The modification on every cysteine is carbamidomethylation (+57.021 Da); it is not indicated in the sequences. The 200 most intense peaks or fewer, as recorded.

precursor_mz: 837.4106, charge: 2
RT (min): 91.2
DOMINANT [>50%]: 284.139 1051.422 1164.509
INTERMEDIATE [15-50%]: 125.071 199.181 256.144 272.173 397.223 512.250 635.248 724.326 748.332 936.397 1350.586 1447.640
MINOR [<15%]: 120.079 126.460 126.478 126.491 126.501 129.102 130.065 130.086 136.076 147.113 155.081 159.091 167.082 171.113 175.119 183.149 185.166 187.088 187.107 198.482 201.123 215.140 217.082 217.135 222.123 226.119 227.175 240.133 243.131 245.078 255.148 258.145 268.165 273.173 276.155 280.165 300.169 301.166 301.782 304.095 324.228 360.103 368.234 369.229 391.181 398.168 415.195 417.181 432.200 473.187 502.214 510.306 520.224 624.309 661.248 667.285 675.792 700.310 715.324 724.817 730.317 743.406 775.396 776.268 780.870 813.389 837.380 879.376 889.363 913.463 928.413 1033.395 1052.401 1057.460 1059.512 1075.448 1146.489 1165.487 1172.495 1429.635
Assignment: LLPWLDGMLDEDEK
ID confidence: 99%
Mods: none
Theoretical neutral mass: 1672.8018 Da
Bond coverage: 13 of 13
Protein: Fructose-bisphosphate aldolase (SMACR_08213, A0A8S8ZDL3)
Protein positions: 118-131
Organism: Sordaria macrospora
Order not shown by the fragments: none
Matched peaks: 1164.51 (y(10)), 284.14 (int. PW), 1051.42 (y(9)), 256.14 (int. PW-CO), 936.40 (y(8)), 724.33 (y(12)++), 1350.59 (y(11)), 1447.64 (y(12)), 199.18 (a(2)), 272.17 (int. WL-CO), 512.25 (int. PWLD), 397.22 (int. LPW), 748.33 (y(6)), 635.25 (y(5)), 276.16 (y(2)), 520.22 (y(4)), 159.09 (Imm-W), 879.38 (y(7)), 258.15 (y(2)-H2O), 227.18 (b(2)), 391.18 (y(3)), 129.10 (y(1)-H2O), 1146.49 (y(10)-H2O), 147.11 (y(1)), 700.31 (int. PWLDGM), 510.31 (b(4)), 417.18 (int. LDGM), 415.20 (int. WLD), 715.32 (y(12)-H2O++), 1429.64 (y(12)-H2O), 130.09 (y(1)-NH3), 667.29 (y(11)-NH3++), 780.87 (y(13)++), 217.08 (int. DE-CO), 300.17 (int. WL), 473.19 (int. LDED), 502.21 (y(4)-H2O), 304.10 (int. DGM), 730.32 (y(6)-H2O), 324.23 (b(3)), 675.79 (y(11)++), 360.10 (int. DED), 245.08 (int. DE)

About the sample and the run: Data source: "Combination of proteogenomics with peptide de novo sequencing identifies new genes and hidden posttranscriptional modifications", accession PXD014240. The origin of the sample is Sordaria macrospora. Sample details: strain: R19027 (wild type); genotype: wild type; genome: PRJNA391581; material: mycelium; time: 7 days; medium: BMM liquid medium; method: trypsin digestion, pH 8. Proteins were proteolysed with trypsin.